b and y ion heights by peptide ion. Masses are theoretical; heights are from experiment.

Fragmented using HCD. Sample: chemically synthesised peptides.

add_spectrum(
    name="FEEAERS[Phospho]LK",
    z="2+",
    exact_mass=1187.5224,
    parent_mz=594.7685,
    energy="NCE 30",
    mz=[147.1128, 260.1969, 277.1183, 406.1609, 456.7130, 521.2343, 762.3417, 783.3760, 912.4186],
    int=[0.33, 0.10, 1.00, 0.21, 0.10, 0.07, 0.08, 0.15, 0.31],
    assignment=["y1", "y2", "b2", "b3", "y7 2+", "y8 2+", "b6", "y6", "y7"]
)

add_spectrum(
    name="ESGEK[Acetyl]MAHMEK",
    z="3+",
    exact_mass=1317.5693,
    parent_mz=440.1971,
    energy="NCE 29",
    mz=[147.1128, 204.1016, 217.0819, 272.6310, 274.1034, 276.1554, 308.1496, 373.6698, 407.1959, 458.7226, 523.2439, 544.2548, 551.7546, 595.2706, 615.2919, 746.3324, 916.4379, 1043.4285],
    int=[0.30, 0.02, 0.02, 0.17, 0.02, 0.12, 0.14, 0.33, 0.34, 1.00, 0.16, 0.34, 0.52, 0.14, 0.48, 0.41, 0.15, 0.02],
    assignment=["y1", "y3 2+", "b2", "y4 2+", "b3", "y2", "y5 2+", "y6 2+", "y3", "y7 2+", "y8 2+", "y4", "y9 2+", "y10 2+", "y5", "y6", "y7", "b9"]
)

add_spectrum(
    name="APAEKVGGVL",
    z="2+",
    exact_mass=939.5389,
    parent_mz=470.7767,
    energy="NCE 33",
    mz=[132.1019, 169.0972, 231.1703, 240.1343, 369.1768, 435.2582, 444.2816, 497.2718, 572.3766, 596.3402, 653.3617, 701.4192, 710.3832, 772.4564, 809.4516, 869.5091],
    int=[0.34, 0.36, 0.04, 0.09, 0.04, 1.00, 0.03, 0.02, 0.14, 0.04, 0.02, 0.27, 0.12, 0.64, 0.10, 0.09],
    assignment=["y1", "b2", "y2", "b3", "b4", "y9 2+", "y5", "b5", "y6", "b6", "b7", "y7", "b8", "y8", "b9", "y9"]
)

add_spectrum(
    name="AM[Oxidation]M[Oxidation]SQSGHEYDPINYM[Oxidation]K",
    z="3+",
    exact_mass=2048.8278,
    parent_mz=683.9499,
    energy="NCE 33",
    mz=[147.1128, 219.0798, 294.1482, 366.1152, 391.1993, 431.6628, 453.1472, 457.2115, 496.1840, 571.2545, 635.2292, 663.2952, 691.8059, 725.2593, 735.3219, 740.2976, 781.3913, 842.8672, 896.4182, 916.3849, 1059.4816, 1188.5242, 1269.4510],
    int=[0.24, 0.89, 0.42, 0.12, 0.19, 0.06, 0.04, 0.29, 0.10, 0.41, 0.13, 0.22, 0.04, 0.02, 0.15, 0.04, 1.00, 0.28, 0.21, 0.36, 0.19, 0.13, 0.08],
    assignment=["y1", "b2", "y2", "b3", "y6 2+", "b8 2+", "b4", "y3", "b9 2+", "y4", "b11 2+", "y10 2+", "y11 2+", "b7", "y12 2+", "b13 2+", "y6", "y14 2+", "y7", "y15 2+", "y8", "y9", "b11"]
)

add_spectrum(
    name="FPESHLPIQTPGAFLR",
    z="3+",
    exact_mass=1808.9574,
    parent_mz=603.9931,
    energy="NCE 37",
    mz=[175.1190, 245.1284, 288.2030, 330.6950, 356.1767, 404.7030, 435.2714, 506.3085, 563.3300, 598.2620, 660.3828, 711.3461, 761.4304, 889.4890, 921.4828, 1099.6259],
    int=[0.22, 0.04, 0.04, 0.30, 0.05, 0.08, 0.06, 0.06, 0.36, 0.13, 1.00, 0.35, 0.22, 0.12, 0.07, 0.10],
    assignment=["y1", "b2", "y2", "y6 2+", "b6 2+", "b7 2+", "y3", "y4", "y5", "b5", "y6", "b6", "y7", "y8", "b8", "y10"]
)

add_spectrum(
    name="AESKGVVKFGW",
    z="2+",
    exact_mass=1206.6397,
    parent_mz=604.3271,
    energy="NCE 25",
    mz=[201.0870, 205.0972, 262.1186, 288.1190, 400.2372, 409.1870, 416.2140, 460.7713, 473.2354, 473.7715, 502.2822, 504.2873, 537.2820, 568.8086, 572.3038, 636.3504, 671.3723, 735.4188, 792.4403, 799.4672, 920.5353, 946.5356, 1003.5571, 1007.5673],
    int=[0.17, 0.17, 0.18, 0.11, 0.02, 0.13, 0.05, 0.16, 0.04, 0.11, 0.15, 1.00, 0.23, 0.09, 0.16, 0.24, 0.17, 0.06, 0.54, 0.12, 0.05, 0.09, 0.05, 0.11],
    assignment=["b2", "y1", "y2", "b3", "b8 2+", "y3", "b4", "y8 2+", "b5", "b9 2+", "b10 2+", "y9 2+", "y4", "y10 2+", "b6", "y5", "b7", "y6", "y7", "b8", "y8", "b9", "b10", "y9"]
)

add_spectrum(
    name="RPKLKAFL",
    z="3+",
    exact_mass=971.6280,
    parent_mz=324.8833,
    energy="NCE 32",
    mz=[132.1019, 248.1737, 254.1611, 279.1703, 296.1969, 312.2212, 347.7398, 382.2561, 421.2740, 478.3024, 495.3402, 623.4351, 694.4722],
    int=[0.78, 0.12, 1.00, 0.13, 0.04, 0.21, 0.23, 0.42, 0.09, 0.23, 0.36, 0.36, 0.26],
    assignment=["y1", "b4 2+", "b2", "y2", "y5 2+", "b5 2+", "b6 2+", "b3", "b7 2+", "y4", "b4", "b5", "b6"]
)

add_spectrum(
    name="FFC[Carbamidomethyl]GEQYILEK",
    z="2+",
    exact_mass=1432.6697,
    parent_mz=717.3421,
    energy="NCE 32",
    mz=[147.1128, 276.1554, 295.1441, 389.2395, 455.1747, 502.3235, 512.1962, 570.2737, 641.2388, 643.8079, 665.3868, 769.2974, 793.4454, 922.4880, 932.3607, 979.5095, 1045.4448, 1139.5402, 1286.6085],
    int=[0.46, 0.48, 0.69, 1.00, 0.24, 0.52, 0.02, 0.31, 0.03, 0.05, 0.38, 0.03, 0.26, 0.16, 0.04, 0.90, 0.01, 0.99, 0.09],
    assignment=["y1", "y2", "b2", "y3", "b3", "y4", "b4", "y9 2+", "b5", "y10 2+", "y5", "b6", "y6", "y7", "b7", "y8", "b8", "y9", "y10"]
)

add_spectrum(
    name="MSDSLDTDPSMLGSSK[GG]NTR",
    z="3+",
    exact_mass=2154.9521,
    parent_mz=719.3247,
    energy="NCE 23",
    mz=[219.0798, 334.1067, 421.1388, 646.3248, 703.8383, 719.3795, 754.3621, 806.4115, 811.8755, 863.4330, 865.3244, 868.4176, 911.9336, 969.4471, 976.5170, 1012.9631, 1180.4497, 1291.6423],
    int=[0.03, 0.01, 0.01, 0.07, 0.02, 1.00, 0.03, 0.02, 0.09, 0.06, 0.01, 0.03, 0.03, 0.05, 0.03, 0.03, 0.01, 0.01],
    assignment=["b2", "b3", "b4", "y11 2+", "y12 2+", "y5", "y13 2+", "y6", "y14 2+", "y7", "b8", "y15 2+", "y16 2+", "y17 2+", "y8", "y18 2+", "b11", "y11"]
)

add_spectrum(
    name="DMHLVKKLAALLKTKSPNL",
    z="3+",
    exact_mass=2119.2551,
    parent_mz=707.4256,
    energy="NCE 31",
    mz=[132.1019, 246.1448, 343.1976, 384.1336, 394.2372, 430.2296, 483.2837, 497.2177, 507.3213, 518.8022, 542.8398, 554.3208, 558.3246, 596.2861, 610.8629, 659.3723, 667.4048, 731.4523, 762.9954, 781.9762, 787.4672, 812.5297, 846.0237, 852.4760, 869.0717, 889.5397, 900.5513, 1013.6354, 1155.7096],
    int=[0.41, 0.12, 0.60, 1.00, 0.08, 0.26, 0.13, 0.45, 0.13, 0.17, 0.17, 0.32, 0.22, 0.20, 0.71, 0.47, 0.56, 0.17, 0.19, 0.12, 0.53, 0.33, 0.21, 0.11, 0.36, 0.27, 0.26, 0.13, 0.11],
    assignment=["y1", "y2", "y3", "b3", "y7 2+", "y4", "b8 2+", "b4", "y9 2+", "b9 2+", "y10 2+", "b10 2+", "y5", "b5", "b11 2+", "y6", "b12 2+", "b13 2+", "y14 2+", "b14 2+", "y7", "y15 2+", "b15 2+", "b7", "y16 2+", "b16 2+", "y8", "y9", "y11"]
)

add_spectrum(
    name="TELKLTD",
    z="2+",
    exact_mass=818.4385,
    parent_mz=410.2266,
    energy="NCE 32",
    mz=[134.0448, 231.0975, 235.0925, 344.1816, 348.1765, 472.2766, 476.2715, 585.3607, 589.3555, 718.3981],
    int=[0.56, 1.00, 0.47, 0.06, 0.25, 0.09, 0.81, 0.25, 0.91, 0.16],
    assignment=["y1", "b2", "y2", "b3", "y3", "b4", "y4", "b5", "y5", "y6"]
)

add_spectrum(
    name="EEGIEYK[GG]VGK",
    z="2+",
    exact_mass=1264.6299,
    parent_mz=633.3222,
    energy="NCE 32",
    mz=[147.1128, 204.1343, 259.0925, 303.2027, 316.1139, 429.1980, 475.7689, 504.2797, 545.3406, 708.4039, 837.4465, 950.5306, 1007.5520, 1136.5946],
    int=[0.07, 0.32, 0.17, 0.29, 0.18, 0.03, 0.02, 0.01, 0.33, 0.59, 1.00, 0.09, 0.47, 0.02],
    assignment=["y1", "y2", "b2", "y3", "b3", "b4", "y7 2+", "y8 2+", "y4", "y5", "y6", "y7", "y8", "y9"]
)